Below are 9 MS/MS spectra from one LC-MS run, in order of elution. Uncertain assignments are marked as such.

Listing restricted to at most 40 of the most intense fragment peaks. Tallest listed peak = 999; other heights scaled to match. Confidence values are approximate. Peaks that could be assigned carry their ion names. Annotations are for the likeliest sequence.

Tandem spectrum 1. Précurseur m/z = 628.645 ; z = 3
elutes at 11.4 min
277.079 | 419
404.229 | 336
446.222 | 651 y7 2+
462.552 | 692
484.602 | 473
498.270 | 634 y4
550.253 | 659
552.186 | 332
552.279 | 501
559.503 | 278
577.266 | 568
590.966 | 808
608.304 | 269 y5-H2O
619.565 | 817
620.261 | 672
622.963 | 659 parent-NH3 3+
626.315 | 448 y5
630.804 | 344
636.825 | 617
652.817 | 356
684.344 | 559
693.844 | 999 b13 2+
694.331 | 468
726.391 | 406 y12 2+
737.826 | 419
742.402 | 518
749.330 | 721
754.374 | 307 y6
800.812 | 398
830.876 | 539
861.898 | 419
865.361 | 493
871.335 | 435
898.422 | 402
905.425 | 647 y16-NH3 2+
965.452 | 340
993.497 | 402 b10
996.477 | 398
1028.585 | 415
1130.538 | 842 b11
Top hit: GGGC(cam)TPRPPIHQQPPER (85%); else something unlisted (15%)

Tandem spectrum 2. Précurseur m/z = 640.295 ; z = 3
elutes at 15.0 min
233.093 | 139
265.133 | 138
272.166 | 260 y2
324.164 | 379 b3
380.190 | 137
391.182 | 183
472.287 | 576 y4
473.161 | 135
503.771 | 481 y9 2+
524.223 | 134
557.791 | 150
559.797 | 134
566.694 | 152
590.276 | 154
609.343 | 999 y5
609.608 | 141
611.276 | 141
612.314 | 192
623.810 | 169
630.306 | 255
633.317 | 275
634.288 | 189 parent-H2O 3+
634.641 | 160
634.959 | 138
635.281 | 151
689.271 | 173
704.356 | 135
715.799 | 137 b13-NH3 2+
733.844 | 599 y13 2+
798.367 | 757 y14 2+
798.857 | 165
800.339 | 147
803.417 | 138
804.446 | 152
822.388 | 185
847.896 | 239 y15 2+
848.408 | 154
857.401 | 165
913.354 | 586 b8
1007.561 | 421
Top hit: SHVEEDTDPNSVHSIPR (90%)

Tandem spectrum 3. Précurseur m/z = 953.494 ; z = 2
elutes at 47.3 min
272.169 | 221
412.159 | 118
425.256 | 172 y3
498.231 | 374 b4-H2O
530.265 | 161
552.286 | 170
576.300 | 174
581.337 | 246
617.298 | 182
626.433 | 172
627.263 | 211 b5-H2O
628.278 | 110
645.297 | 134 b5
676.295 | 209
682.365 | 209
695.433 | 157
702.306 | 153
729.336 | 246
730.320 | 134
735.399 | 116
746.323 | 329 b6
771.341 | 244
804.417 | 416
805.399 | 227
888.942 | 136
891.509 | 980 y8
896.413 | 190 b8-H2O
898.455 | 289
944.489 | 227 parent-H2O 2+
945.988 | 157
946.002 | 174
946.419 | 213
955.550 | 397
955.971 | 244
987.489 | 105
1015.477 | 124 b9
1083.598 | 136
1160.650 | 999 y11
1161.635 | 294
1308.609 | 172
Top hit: LWSEETPATPIGQAIHR (35%); else something unlisted (65%)

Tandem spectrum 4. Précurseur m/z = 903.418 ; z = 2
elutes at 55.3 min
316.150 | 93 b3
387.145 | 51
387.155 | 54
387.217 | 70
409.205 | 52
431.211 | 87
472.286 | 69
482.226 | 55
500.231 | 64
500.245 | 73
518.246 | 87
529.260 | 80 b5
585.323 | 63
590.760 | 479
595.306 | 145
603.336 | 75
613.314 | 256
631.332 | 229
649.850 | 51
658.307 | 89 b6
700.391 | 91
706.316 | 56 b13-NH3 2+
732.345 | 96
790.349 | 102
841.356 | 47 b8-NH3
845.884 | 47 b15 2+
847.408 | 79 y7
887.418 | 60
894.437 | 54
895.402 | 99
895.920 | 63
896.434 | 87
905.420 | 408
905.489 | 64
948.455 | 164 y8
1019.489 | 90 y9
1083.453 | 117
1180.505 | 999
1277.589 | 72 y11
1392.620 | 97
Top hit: SDLVNEEATGQFHVYP (90%)

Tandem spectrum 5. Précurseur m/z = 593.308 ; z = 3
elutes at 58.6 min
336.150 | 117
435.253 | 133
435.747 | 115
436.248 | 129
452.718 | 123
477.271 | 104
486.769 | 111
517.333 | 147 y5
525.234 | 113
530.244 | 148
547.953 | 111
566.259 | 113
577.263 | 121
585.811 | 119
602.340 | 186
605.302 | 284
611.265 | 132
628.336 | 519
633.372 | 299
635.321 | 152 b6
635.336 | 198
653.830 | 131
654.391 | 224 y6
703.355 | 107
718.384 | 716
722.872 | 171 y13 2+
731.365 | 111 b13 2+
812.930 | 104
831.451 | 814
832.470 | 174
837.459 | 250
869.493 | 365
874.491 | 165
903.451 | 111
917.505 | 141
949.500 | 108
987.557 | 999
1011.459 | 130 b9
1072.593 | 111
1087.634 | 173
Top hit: HPVTAENDFLHSLLGK (80%); else something unlisted (20%)

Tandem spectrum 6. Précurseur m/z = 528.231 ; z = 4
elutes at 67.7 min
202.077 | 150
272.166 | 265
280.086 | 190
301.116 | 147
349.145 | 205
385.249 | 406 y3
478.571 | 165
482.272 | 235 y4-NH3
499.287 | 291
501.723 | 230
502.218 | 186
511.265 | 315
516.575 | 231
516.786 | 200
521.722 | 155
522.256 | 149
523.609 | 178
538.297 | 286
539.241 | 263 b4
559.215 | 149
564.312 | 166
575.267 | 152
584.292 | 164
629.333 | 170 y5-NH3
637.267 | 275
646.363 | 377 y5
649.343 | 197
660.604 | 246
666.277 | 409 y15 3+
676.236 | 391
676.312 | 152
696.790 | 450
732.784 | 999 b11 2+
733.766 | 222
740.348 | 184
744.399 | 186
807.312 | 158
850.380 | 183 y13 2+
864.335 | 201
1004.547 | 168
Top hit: IC(cam)HQIEYYFGDFNLPR, carrying a calcium ion in place of two protons (+37.947 Da) at an undetermined site (25%); else something unlisted (75%)

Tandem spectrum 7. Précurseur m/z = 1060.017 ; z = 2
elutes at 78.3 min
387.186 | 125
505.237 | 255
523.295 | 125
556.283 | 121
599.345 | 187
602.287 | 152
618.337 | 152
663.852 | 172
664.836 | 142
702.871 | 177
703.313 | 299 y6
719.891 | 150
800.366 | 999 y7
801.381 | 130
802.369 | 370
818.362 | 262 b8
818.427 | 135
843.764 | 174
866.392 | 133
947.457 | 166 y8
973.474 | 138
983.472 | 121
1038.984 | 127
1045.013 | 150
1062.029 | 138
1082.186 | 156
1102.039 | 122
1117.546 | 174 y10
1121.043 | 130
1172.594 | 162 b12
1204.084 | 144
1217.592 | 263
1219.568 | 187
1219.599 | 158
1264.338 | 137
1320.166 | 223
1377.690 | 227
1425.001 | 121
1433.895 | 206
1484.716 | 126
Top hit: TLMSAEANLAGLFPPN(deam)GMQR (50%); else something unlisted (50%)

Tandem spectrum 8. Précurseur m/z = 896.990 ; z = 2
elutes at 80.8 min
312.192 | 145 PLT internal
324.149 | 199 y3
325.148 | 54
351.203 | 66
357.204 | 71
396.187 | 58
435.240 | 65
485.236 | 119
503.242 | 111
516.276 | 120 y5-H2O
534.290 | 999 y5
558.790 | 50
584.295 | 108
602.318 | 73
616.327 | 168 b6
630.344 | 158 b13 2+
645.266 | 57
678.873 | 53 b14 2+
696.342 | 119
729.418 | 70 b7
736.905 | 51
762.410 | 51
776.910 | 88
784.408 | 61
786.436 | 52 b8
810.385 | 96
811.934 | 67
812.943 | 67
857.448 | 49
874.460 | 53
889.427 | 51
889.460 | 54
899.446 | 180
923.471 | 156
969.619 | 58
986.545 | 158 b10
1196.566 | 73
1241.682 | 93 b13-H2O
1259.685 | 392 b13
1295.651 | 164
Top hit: KVDSSVLGSLSSVPLTGF (90%)

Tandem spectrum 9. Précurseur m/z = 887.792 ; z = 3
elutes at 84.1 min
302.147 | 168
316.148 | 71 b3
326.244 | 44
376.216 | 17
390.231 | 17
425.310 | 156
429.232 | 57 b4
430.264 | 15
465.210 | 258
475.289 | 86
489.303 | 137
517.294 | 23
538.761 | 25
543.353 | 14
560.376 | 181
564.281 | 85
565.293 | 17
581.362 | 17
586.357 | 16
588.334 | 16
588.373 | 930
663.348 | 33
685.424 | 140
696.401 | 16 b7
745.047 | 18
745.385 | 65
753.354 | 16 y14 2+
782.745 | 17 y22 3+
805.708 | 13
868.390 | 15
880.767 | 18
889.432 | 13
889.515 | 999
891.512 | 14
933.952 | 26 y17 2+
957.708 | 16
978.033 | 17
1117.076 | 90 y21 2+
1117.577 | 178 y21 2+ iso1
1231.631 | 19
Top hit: SLDIPVAVTIFFGANDSALKDENPK (60%); else something unlisted (40%)

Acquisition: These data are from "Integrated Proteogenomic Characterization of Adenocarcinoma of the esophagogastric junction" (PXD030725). The sample comes from Homo sapiens. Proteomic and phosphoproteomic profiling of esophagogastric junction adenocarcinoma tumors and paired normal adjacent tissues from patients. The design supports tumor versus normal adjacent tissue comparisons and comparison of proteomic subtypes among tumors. Conditions of this sample: material: esophagogastric junction tissue. The sample was digested using trypsin. What were the spectra measured on? autoflex.